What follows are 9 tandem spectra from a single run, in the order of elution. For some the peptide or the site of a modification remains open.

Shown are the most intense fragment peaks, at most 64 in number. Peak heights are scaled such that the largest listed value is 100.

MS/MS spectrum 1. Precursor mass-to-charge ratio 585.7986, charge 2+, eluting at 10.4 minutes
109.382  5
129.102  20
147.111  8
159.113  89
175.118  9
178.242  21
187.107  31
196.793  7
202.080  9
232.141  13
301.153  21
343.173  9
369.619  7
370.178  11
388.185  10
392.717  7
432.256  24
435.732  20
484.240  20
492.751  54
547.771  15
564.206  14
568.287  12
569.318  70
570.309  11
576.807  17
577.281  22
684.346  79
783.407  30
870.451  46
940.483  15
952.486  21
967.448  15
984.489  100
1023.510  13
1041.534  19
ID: SVNSVDHSIGR
Confidence: confident
Chemical formula: C47H79N17O18
Calculated monoisotopic mass: 1169.5789 Da
Annotated peaks:
159.11	a2
175.12	y1
187.11	b2
232.14	y2
301.15	b3
370.18	b7^2+
388.19	b4
432.26	y4
435.73	y8^2+
484.24	y9-NH3^2+
492.75	y9^2+
569.32	y5
577.28	precursor-NH3^2+
684.35	y6
783.41	y7
870.45	y8
967.45	y9-NH3
984.49	y9

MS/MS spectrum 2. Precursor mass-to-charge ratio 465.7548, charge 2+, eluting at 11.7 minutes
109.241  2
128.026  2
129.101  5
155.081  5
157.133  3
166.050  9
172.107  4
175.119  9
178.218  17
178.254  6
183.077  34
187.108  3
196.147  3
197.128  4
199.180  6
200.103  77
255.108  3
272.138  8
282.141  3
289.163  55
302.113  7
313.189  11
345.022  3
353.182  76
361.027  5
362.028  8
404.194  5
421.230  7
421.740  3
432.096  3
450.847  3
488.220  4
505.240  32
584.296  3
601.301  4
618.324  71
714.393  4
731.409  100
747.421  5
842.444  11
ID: AQILTDNR
Confidence: confident
Chemical formula: C38H67N13O14
Calculated monoisotopic mass: 929.4930 Da
Annotated peaks:
172.11	a2
175.12	y1
183.08	b2-NH3
200.10	b2
272.14	y2-NH3
289.16	y2
313.19	b3
404.19	y3
421.23	y7-H2O^2+
505.24	y4
601.30	y5-NH3
618.32	y5
731.41	y6
842.44	y7-NH3

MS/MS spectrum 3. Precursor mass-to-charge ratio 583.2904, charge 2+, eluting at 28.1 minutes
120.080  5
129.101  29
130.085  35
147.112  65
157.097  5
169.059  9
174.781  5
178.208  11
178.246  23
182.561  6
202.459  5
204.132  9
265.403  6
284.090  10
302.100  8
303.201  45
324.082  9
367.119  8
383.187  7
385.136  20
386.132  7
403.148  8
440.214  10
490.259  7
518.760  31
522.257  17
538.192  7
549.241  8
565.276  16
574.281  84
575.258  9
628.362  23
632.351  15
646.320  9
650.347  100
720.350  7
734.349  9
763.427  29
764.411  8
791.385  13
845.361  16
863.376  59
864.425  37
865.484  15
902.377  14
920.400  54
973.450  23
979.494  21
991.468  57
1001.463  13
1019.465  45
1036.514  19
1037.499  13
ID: EGDTLPIDGVK + a sodium ion in place of a proton (+21.982 Da) (site open)
Confidence: probable
Annotated peaks:
129.10	y1-H2O
130.09	y1-NH3
147.11	y1
157.10	internal GV
169.06	b2-H2O
284.09	b3-H2O
302.10	b3
303.20	y3
385.14	b4-H2O
403.15	b4
440.21	y4
490.26	y9^2+
518.76	y10^2+
574.28	precursor-H2O^2+
650.35	y6
763.43	y7
845.36	b8-H2O
863.38	b8
902.38	b9-H2O
920.40	b9
979.49	y9
991.47	a10
1001.46	b10-H2O
1019.47	b10
1036.51	y10

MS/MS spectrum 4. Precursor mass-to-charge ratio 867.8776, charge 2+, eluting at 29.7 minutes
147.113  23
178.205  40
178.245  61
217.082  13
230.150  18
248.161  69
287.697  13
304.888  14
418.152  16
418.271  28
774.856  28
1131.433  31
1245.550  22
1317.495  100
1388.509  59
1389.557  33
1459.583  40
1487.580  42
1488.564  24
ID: ADSSENFENSVDAVTK + a sodium ion in place of a proton (+21.982 Da) (site open)
Confidence: possible
Annotated peaks:
147.11	y1
217.08	internal SE
230.15	y2-H2O
248.16	y2
418.27	y4
774.86	y14^2+
1245.55	y11
1317.50	b12
1388.51	b13
1487.58	b14

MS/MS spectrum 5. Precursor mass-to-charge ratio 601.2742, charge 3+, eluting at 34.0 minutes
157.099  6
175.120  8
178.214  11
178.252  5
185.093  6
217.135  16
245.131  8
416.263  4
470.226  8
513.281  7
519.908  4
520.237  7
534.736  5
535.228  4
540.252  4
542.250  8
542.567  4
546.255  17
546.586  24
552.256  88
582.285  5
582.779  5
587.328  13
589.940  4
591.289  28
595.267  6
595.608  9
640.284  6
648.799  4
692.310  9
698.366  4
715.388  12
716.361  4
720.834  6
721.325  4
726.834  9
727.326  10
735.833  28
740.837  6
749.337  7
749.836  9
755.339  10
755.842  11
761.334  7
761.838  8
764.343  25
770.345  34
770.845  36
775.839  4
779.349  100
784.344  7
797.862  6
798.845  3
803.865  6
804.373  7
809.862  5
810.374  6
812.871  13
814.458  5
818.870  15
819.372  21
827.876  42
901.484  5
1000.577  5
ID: FPSSSDLESVQGNIQR with a calcium ion in place of two protons (+37.947 Da) (unlocalised)
Confidence: probable
Annotated peaks:
157.10	internal PS-CO
175.12	y1
185.09	internal PS
217.14	a2
245.13	b2
416.26	y3
513.28	y4-NH3
552.26	y15^3+
582.29	y10-H2O^2+
582.78	y10-NH3^2+
587.33	y5
591.29	y10^2+
595.27	precursor-H2O^3+
640.28	y11-NH3^2+
648.80	y11^2+
692.31	y12^2+
698.37	y6-NH3
715.39	y6
726.83	y13-H2O^2+
727.33	y13-NH3^2+
735.83	y13^2+
770.35	y14-H2O^2+
770.85	y14-NH3^2+
779.35	y14^2+
814.46	y7
818.87	y15-H2O^2+
819.37	y15-NH3^2+
827.88	y15^2+
901.48	y8

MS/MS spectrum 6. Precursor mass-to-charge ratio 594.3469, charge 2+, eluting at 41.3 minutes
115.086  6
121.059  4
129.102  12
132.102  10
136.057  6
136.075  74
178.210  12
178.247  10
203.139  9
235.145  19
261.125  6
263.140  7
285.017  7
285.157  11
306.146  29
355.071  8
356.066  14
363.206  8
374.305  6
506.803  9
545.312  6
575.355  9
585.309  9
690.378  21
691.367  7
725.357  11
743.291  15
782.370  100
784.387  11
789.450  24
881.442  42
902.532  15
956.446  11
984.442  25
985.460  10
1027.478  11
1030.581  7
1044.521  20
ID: GVQLVDIVSTR at M+1
Confidence: confident
Chemical formula: C51H91N15O17
Calculated monoisotopic mass: 1185.6717 Da
Annotated peaks:
129.10	a2
285.16	b3
575.36	y5
690.38	y6
789.45	y7
902.53	y8
1030.58	y9

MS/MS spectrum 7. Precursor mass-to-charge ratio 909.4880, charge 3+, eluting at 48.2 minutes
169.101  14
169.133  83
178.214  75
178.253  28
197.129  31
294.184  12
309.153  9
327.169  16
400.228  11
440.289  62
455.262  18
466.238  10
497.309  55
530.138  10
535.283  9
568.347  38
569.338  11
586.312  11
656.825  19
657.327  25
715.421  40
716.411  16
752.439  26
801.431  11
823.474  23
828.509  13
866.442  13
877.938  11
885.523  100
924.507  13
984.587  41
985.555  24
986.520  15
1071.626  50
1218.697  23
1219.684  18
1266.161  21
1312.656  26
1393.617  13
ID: PVPAGTKPTVATGSEDFSVGLFAGPPVK
Confidence: probable
Chemical formula: C125H196N30O38
Calculated monoisotopic mass: 2725.4327 Da
Annotated peaks:
169.13	a2
197.13	b2
294.18	b3
327.17	internal PAGT
440.29	y4
455.26	internal PAGTK
497.31	y5
568.35	y6
715.42	y7
828.51	y8
885.52	y9
984.59	y10
1071.63	y11
1218.70	y12

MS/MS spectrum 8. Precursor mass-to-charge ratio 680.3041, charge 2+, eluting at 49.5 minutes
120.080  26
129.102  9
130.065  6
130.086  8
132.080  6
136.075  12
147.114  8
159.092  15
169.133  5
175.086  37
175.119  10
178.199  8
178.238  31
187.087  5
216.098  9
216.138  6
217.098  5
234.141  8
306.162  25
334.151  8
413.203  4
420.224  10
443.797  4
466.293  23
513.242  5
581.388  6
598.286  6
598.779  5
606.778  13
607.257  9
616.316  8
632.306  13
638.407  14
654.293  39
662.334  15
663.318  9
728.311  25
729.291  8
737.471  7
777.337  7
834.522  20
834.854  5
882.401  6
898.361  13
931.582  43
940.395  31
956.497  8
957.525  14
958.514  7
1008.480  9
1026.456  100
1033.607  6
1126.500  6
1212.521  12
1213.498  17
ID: FWGSLDPDWSK plus a sodium ion in place of a proton (+21.982 Da), site not determined
Confidence: probable
Annotated peaks:
120.08	imm. F
129.10	y1-H2O
130.09	y1-NH3
147.11	y1
159.09	imm. W
216.14	y2-H2O
234.14	y2
306.16	a2
334.15	b2
420.22	y3
606.78	y10^2+
632.31	y5
728.31	b6
882.40	y7
940.40	b8
1026.46	y9
1212.52	y10
1213.50	b10

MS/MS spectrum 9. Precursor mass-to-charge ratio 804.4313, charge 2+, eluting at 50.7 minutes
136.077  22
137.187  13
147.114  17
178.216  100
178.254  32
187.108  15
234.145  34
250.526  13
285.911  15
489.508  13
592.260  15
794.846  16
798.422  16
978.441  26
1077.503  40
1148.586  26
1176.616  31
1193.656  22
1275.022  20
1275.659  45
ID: EGLDPETTLVVVVSK + a sodium ion in place of a proton (+21.982 Da) (site open)
Confidence: possible
Annotated peaks:
147.11	y1
234.15	y2
978.44	b9
1077.50	b10
1193.66	y11
1275.66	b12

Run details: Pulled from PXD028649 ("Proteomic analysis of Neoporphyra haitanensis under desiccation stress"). Sample organism: Pyropia haitanensis. Experimental condition: material: thalli; treatment: hydrated (control). Enzyme: trypsin. Instrument and fragmentation method: Orbitrap Fusion Lumos, HCD.